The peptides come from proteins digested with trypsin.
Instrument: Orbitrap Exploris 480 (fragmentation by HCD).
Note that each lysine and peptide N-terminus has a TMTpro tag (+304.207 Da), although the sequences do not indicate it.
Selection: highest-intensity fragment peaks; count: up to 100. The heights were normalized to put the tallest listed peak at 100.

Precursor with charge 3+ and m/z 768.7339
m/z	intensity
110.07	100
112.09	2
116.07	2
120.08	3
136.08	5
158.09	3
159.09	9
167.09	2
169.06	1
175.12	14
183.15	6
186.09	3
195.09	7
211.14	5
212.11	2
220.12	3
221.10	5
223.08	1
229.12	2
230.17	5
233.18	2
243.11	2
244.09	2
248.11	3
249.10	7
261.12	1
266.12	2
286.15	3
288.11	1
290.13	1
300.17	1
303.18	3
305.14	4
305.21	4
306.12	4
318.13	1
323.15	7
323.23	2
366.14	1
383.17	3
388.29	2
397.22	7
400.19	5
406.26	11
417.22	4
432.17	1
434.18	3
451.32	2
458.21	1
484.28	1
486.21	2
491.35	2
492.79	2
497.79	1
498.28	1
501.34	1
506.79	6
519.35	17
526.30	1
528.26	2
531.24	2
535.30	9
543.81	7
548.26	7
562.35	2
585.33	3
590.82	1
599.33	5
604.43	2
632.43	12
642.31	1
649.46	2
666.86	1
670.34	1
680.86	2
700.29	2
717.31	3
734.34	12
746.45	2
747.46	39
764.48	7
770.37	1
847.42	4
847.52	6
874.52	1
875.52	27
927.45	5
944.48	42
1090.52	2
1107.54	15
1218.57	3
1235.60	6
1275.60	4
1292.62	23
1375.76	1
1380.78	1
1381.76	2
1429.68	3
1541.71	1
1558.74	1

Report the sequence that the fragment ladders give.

At charge 3+, a precursor m/z of 768.7339 gives a neutral mass of 2303.180 Da.

The y ladder begins at 19.018 (water plus a proton) and is read from the C-terminus:
y1 175.12: +156.10 = R
y2 303.18: +128.06 = Q
y3 417.22: +114.04 = N
y4 548.26: +131.04 = M
y5 734.34: +186.08 = W
y6 847.42: +113.08 = L/I
y7 944.48: +97.06 = P
y8 1107.54: +163.06 = Y
y9 1235.60: +128.06 = Q
y10 1292.62: +57.02 = G
y11 1429.68: +137.06 = H
MH+ exceeds the last y ion by 874.51, corresponding to residues not identified by this step

Starting from a proton (1.007), the b series reads from the N-terminus:
b1 406.26: +405.25 = T with the terminal +304.21
b2 519.35: +113.09 = L/I
b3 632.43: +113.08 = L/I
b4 747.46: +115.03 = D
b5 875.52: +128.06 = Q

TLLDQHGQYPIWMNQR, calculated mass 2303.181 Da, is the peptide that was matched. Caveat: nothing in these steps tells L from I.

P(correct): 99%
Annotation:
- y1, 175.12
- y2, 303.18
- y3, 417.22
- y4, 548.26
- y5, 734.34
- y6, 847.42
- y7, 944.48
- y8, 1107.54
- y9, 1235.60
- y10, 1292.62
- y11, 1429.68
- b1, 406.26
- b2, 519.35
- b3, 632.43
- b4, 747.46
- b5, 875.52
- b6++, 506.79
- b7++, 535.30
- b8++, 599.33
- b9++, 680.86
- y1-NH3, 158.09
- y2-NH3, 286.15
- y3-NH3, 400.19
- y4-NH3, 531.24
- y5-NH3, 717.31
- y7-NH3, 927.45
- y8-NH3, 1090.52
- y9-NH3, 1218.57
- y10-NH3, 1275.60
- b2-H2O, 501.34
- b6-H2O++, 497.79
- b6-NH3++, 498.28
- b7-H2O++, 526.30
- b8-NH3++, 590.82
- a2, 491.35
- a3, 604.43
- a5, 847.52
- int HG-CO, 167.09
- int PI-CO, 183.15
- int GQ, 186.09
- int HG, 195.09
- int PI, 211.14
- int LD, 229.12
- int NQ, 243.11
- int DQ, 244.09
- int YP, 261.12
- int QH, 266.12
- int WM-CO, 290.13
- int IW, 300.17
- int WM, 318.13
- int QHG, 323.15
- int PIW, 397.22
- int WMN, 432.17
- int HGQY, 486.21
- int PIWM, 528.26
- int PIWMN, 642.31
- int PIWMNQ, 770.37
- imm H, 110.07
- imm R-NH3, 112.09
- imm Y, 136.08
- imm W, 159.09
- tag ion, 305.21